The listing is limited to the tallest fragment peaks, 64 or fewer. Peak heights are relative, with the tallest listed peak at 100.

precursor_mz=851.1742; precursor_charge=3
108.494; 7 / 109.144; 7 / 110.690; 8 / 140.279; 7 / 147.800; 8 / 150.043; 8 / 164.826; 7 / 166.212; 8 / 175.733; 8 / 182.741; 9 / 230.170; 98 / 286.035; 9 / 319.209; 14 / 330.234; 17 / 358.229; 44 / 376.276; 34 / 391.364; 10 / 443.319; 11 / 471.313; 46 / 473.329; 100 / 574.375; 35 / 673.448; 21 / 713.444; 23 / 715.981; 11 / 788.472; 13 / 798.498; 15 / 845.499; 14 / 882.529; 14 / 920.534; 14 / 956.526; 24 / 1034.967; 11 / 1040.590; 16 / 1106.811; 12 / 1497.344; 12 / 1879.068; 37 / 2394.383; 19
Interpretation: (tmt)-QIIEQDK(tmt)H(ox)ALLDVTPK(tmt)
Confidence: 70%
Runners-up: something unlisted (prob. 30%)
Observed mass: 2550.501 Da
Annotated peaks: 376.276: y(1)+; 473.329: y(2)+; 574.375: y(3)+; 673.448: y(4)+; 788.472: y(5)+; 798.498: y(10)++; 358.229: b(1)+; 471.313: b(2)+; 713.444: b(4)+; 956.526: b(6)+; 882.529: b(11)++; 1879.068: b(12)+; 330.234: a(1)+; 443.319: a(2)+; 845.499: precursor-NH3+++; 230.170: tag ion

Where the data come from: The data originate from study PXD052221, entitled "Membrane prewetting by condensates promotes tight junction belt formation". This sample is of Canis lupus familiaris origin. The sample: strain: MDCK-II. The protein sample was treated with trypsin for digestion. Spectrometer: Orbitrap Fusion Lumos.